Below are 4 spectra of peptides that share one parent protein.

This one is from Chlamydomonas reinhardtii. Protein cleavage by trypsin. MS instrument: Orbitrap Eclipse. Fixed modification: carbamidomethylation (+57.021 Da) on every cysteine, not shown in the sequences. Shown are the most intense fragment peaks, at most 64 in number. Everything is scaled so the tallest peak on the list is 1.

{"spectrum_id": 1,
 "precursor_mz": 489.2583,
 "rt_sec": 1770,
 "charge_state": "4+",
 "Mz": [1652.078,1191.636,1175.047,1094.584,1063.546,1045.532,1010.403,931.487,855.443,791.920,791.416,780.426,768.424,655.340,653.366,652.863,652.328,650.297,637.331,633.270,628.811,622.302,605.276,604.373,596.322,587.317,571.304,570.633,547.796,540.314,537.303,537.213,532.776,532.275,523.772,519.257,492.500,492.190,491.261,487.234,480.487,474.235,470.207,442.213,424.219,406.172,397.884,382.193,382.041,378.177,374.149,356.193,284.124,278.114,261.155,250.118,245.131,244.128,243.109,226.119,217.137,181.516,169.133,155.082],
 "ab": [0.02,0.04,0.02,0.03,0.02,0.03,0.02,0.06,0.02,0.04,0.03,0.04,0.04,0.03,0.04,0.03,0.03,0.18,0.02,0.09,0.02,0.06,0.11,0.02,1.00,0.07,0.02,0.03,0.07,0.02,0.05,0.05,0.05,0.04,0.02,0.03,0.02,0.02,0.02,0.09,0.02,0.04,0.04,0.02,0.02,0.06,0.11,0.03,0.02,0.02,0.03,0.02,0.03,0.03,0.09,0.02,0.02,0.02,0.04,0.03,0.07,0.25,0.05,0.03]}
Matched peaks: 155.082 = int. PG; 217.137 = a2; 243.109 = int. GAN; 244.128 = y2-NH3; 245.131 = b2; 250.118 = int. NY-CO; 261.155 = y2; 278.114 = int. NY; 284.124 = int. PGE; 374.149 = int. MGAN; 397.884 = y10^3; 406.172 = int. GANY; 424.219 = y3; 470.207 = b5-NH3; 487.234 = b5; 537.303 = y4; 540.314 = int. PGEKK; 547.796 = y9^2; 570.633 = y15^3; 587.317 = y10-H2O^2; 596.322 = y10^2; 622.302 = a6; 633.270 = b6-NH3; 650.297 = b6; 652.328 = y5; 652.863 = y11^2; 653.366 = y11^2 13C; 655.340 = int. PGEKKD; 780.426 = y6; 791.416 = y13^2; 791.920 = y13^2 13C; 855.443 = y15^2; 1094.584 = y9; 1191.636 = y10
Top hit: IMGANYIPGEKKDLYNK
Match confidence: 99%

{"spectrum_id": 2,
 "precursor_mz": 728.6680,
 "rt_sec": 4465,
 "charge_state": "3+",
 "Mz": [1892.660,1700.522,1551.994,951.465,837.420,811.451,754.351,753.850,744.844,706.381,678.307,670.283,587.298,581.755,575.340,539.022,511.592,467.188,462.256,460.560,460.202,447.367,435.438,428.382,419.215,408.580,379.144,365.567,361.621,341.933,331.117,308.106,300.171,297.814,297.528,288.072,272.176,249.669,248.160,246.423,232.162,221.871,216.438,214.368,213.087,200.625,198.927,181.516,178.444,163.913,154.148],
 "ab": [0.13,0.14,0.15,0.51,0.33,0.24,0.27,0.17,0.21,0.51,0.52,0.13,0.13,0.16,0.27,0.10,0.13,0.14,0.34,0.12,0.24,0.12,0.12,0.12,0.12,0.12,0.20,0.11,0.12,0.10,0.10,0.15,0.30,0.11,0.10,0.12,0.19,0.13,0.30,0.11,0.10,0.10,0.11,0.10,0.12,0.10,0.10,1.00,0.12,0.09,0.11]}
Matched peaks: 213.087 = int. PD; 248.160 = y2; 272.176 = a2; 300.171 = b2; 308.106 = int. CF; 379.144 = int. CFA; 419.215 = y7^2; 460.202 = b3; 462.256 = y4; 575.340 = y5; 678.307 = b5; 706.381 = y6; 744.844 = y14-H2O^2; 753.850 = y14^2; 754.351 = y14^2 13C; 837.420 = y7; 951.465 = y8
Top hit: IWCFAPDTNGANMMIDVTK
Match confidence: 99%

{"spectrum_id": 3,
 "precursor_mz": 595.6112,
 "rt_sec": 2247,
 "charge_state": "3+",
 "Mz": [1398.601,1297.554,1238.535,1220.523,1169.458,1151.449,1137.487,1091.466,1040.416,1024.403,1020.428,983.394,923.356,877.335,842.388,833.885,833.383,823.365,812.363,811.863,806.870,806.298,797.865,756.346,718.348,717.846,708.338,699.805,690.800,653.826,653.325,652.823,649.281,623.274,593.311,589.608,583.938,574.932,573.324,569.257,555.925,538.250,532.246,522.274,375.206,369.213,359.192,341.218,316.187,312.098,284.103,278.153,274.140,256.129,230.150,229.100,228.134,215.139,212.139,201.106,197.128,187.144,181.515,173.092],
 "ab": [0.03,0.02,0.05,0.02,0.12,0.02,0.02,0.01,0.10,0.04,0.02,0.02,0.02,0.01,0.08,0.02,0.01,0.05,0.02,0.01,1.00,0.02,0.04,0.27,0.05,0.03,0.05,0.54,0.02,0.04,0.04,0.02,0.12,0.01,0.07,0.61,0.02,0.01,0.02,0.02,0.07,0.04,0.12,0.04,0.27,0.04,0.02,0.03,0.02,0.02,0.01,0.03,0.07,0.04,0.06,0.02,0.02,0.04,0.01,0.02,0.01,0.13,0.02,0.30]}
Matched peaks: 173.092 = b2; 187.144 = int. TI-CO; 197.128 = int. TI-H2O; 201.106 = int. PM-CO; 212.139 = int. TK-H2O; 215.139 = int. TI; 229.100 = int. PM; 230.150 = int. TK; 256.129 = b3-H2O; 274.140 = b3; 278.153 = y2; 316.187 = int. TIT; 359.192 = int. TKE; 369.213 = b4-H2O; 375.206 = y3; 522.274 = y4; 538.250 = y14^3; 589.608 = p-H2O^3; 593.311 = y5; 623.274 = b12-H2O^2; 649.281 = y11^2; 690.800 = y12-H2O^2; 699.805 = y12^2; 708.338 = y6; 756.346 = y13^2; 797.865 = y14-H2O^2; 806.870 = y14^2; 823.365 = y7; 833.383 = y15-H2O^2; 833.885 = y15-H2O^2 13C; 842.388 = y15^2; 983.394 = y8; 1040.416 = y9; 1151.449 = y10-H2O; 1169.458 = y10; 1297.554 = y11; 1398.601 = y12
Top hit: TATITKEGCDDAFPMK
Match confidence: 99%

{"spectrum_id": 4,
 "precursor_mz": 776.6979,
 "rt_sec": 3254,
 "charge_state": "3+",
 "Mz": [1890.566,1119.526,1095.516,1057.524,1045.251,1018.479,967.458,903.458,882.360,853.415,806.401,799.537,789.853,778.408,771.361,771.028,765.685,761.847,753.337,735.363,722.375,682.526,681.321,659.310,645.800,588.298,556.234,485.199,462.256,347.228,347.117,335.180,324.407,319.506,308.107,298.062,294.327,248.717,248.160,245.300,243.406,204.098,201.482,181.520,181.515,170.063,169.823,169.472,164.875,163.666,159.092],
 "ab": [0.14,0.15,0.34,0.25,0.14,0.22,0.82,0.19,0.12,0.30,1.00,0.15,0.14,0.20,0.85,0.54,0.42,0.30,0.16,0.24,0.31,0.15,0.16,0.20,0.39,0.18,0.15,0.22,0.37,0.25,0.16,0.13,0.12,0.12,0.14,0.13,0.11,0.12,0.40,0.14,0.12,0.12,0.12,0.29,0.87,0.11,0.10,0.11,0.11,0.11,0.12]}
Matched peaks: 159.092 = imm. W; 248.160 = y2; 308.107 = int. CF; 347.117 = int. WC; 347.228 = y3; 462.256 = y4; 485.199 = int. PDTNG; 556.234 = int. PDTNGA; 588.298 = b4; 645.800 = b11^2; 681.321 = b12^2; 722.375 = y6; 735.363 = b5; 753.337 = y14-NH3^2; 761.847 = y14^2; 771.028 = p-NH3^3; 771.361 = p-NH3^3 13C; 778.408 = a6; 806.401 = b6; 853.415 = y7; 903.458 = b7; 967.458 = y8; 1018.479 = b8; 1095.516 = y10; 1119.526 = b9
Top hit: KIWCFAPDTNGANMM(ox)IDVTK
Match confidence: 95%

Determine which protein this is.
Elongation factor Tu, chloroplastic (CHLRE_12g516200v5, A8JHX9).

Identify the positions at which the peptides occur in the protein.
IMGANYIPGEKKDLYNK (413-429), TATITKEGCDDAFPMK (466-481), KIWCFAPDTNGANMMIDVTK (635-654), IWCFAPDTNGANMMIDVTK (636-654).

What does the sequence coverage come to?
Sequence coverage: 53/845 residues, 6%.